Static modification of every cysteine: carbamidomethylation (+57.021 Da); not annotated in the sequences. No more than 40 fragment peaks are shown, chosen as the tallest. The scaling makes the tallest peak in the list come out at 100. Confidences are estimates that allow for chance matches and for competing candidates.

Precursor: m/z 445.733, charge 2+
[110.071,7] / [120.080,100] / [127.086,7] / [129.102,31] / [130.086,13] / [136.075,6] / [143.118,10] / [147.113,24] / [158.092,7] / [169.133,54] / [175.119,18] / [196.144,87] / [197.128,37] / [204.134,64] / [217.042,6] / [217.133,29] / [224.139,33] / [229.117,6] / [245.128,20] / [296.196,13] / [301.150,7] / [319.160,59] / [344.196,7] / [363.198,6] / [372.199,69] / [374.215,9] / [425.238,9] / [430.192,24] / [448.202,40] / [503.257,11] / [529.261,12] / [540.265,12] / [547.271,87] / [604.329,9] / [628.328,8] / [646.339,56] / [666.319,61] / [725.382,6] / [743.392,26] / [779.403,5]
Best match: FPVVEN[+0.9840]GK [99%]
Modified residues: deamidation on N6
Protein match: Membrane cofactor protein (CD46, P15529)
Protein positions: 230-237
Species: Homo sapiens
Precursor neutral mass: 889.451 Da
Order not shown by the fragments: none
Marked peaks:
imm(F)	120.080
y1-H2O	129.102
y1-NH3	130.086
y1	147.113
int(PV-CO)	169.133
int(PV)	197.128
y2	204.134
a2	217.133
int(VE)	229.117
b2	245.128
int(PVV)	296.196
y3-H2O	301.150
y3	319.160
b3	344.196
y7-H2O++	363.198
y7++	372.199
int(PVVE)	425.238
y4-H2O	430.192
y4	448.202
y5-H2O	529.261
int(PVVEN[+0.9840])	540.265
y5	547.271
y6-H2O	628.328
y6	646.339
y7-H2O	725.382
y7	743.392

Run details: Organism of origin: Homo sapiens. Conditions of this sample: clinical group: histologically normal; time: adult; material: platelets; extract: SDS-PAGE gel protein fractionation; method: gel fractionation, LTQ Orbitrap Elite; fraction: 09. Digestion enzyme: trypsin. MS2 fragmentation method: HCD.